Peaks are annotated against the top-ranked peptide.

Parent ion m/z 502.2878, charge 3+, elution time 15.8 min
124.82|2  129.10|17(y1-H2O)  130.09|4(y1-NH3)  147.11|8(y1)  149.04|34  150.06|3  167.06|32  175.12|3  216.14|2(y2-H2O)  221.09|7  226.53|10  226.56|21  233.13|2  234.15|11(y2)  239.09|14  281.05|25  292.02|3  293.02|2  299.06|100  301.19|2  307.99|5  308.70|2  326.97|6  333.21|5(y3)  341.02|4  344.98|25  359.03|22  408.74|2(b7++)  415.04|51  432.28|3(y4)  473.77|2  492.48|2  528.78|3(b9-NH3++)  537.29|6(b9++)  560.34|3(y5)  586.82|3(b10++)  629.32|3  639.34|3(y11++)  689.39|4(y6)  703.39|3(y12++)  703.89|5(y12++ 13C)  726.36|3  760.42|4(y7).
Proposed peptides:
1) VKRPYTAEQVVSK: highly likely, 90%
Modifications: none | Calculated monoisotopic mass: 1503.8409 Da | Bond coverage: 9 of 12 | Source protein: Isocitrate lyase (FOMPIDRAFT_1024615, S8E0X9)

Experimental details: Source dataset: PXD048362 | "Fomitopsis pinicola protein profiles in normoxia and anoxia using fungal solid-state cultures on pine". Sample source (organism): Fomitopsis pinicola. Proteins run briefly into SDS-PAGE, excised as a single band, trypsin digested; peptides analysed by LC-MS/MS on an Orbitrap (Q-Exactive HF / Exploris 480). Digestion protease: trypsin. The data come from Orbitrap Exploris 480.